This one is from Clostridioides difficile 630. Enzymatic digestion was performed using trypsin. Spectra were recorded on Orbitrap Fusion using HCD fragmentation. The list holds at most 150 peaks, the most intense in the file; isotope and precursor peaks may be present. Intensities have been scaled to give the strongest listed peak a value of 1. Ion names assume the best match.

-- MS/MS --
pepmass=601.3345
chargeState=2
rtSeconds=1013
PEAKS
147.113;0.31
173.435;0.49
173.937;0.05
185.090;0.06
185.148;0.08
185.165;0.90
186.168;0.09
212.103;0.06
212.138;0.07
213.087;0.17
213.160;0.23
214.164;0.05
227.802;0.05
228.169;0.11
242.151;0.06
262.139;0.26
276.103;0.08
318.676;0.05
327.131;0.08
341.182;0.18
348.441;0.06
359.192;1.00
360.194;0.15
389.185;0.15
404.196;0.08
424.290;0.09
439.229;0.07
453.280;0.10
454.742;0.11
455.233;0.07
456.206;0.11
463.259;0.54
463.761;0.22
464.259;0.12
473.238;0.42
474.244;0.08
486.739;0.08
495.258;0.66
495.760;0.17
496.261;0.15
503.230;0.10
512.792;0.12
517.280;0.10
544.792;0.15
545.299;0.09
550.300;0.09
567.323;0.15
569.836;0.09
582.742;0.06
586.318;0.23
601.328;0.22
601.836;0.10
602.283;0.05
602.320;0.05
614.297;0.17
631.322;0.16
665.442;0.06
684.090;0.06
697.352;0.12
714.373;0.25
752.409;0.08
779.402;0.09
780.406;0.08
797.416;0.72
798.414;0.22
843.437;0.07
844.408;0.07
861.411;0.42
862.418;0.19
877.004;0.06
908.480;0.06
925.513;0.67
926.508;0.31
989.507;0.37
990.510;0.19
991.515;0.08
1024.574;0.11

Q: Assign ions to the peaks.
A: 359.192 y3 | 185.165 a2 | 797.416 y7-CH4SO | 925.513 y8-CH4SO | 495.258 y8^2+ | 463.259 y8-CH4SO^2+ | 473.238 y4 | 861.411 y7 | 989.507 y8 | 147.113 y1 | 926.508 y8-CH4SO iso1 | 262.139 y2 | 714.373 y6 | 213.160 b2 | 586.318 y5 | 798.414 y7-CH4SO iso1 | 463.761 y8-CH4SO^2+ iso1 | 990.510 y8 iso1 | 862.418 y7 iso1 | 341.182 y3-H2O | 495.760 y8^2+ iso1 | 213.087 int. PD | 496.261 y8^2+ iso2 | 389.185 int. M[Oxidation]QI | 360.194 y3 iso1 | 544.792 y9^2+ | 512.792 y9-CH4SO^2+ | 697.352 y6-NH3 | 464.259 y8-CH4SO^2+ iso2 | 456.206 y4-NH3 | 228.169 int. VK | 1024.574 y9-CH4SO | 503.230 int. M[Oxidation]QIN | 517.280 int. KM[Oxidation]QI | 545.299 y9^2+ iso1 | 424.290 b4-CH4SO | 186.168 a2 iso1 | 991.515 y8 iso2 | 486.739 y8-NH3^2+ | 327.131 int. NPD | 276.103 int. M[Oxidation]Q | 404.196 int. KM[Oxidation]Q | 474.244 y4 iso1 | 242.151 int. QI | 185.090 int. PD-CO | 212.103 int. NP | 214.164 b2 iso1

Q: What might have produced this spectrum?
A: IVKM[Oxidation]QINPDK [confident, 99%]